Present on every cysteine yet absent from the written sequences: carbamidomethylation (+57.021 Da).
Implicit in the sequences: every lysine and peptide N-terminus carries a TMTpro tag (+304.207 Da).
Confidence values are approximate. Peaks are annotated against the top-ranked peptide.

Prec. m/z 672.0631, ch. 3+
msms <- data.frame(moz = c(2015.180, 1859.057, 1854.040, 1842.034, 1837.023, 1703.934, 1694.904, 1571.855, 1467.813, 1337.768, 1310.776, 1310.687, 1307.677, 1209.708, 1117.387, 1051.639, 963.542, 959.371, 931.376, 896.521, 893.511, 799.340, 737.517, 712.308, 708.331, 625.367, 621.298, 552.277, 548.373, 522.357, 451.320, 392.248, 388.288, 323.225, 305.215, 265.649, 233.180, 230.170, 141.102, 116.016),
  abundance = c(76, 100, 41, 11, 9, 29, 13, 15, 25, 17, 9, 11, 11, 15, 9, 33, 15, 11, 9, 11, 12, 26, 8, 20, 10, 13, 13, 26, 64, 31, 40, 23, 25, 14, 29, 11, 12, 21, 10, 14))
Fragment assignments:
305.22,cleaved tag
451.32,y1
548.37,y2
737.52,b1
963.54,y6
1051.64,b5
1209.71,b7
1337.77,b8
Best hit: KAAGDASQEPK
Est. probability: 99%
Precursor mass error: -0.1 ppm
Share of listed intensity explained: 25%
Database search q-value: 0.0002
Observed mass: 2013.167 Da
Residues the ladder does not order: A2-D5, A6-S7

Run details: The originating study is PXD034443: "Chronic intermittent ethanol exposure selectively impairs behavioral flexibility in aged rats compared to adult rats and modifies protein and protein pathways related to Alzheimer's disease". The analysed material came from Rattus norvegicus. The sample: material: hippocampus; time: young adult (8 weeks old at start); tmt mix: ethanol gavage and water gavage rats; fraction: 5. The protein sample was treated with trypsin for digestion. The instrument in this experiment was Q Exactive HF.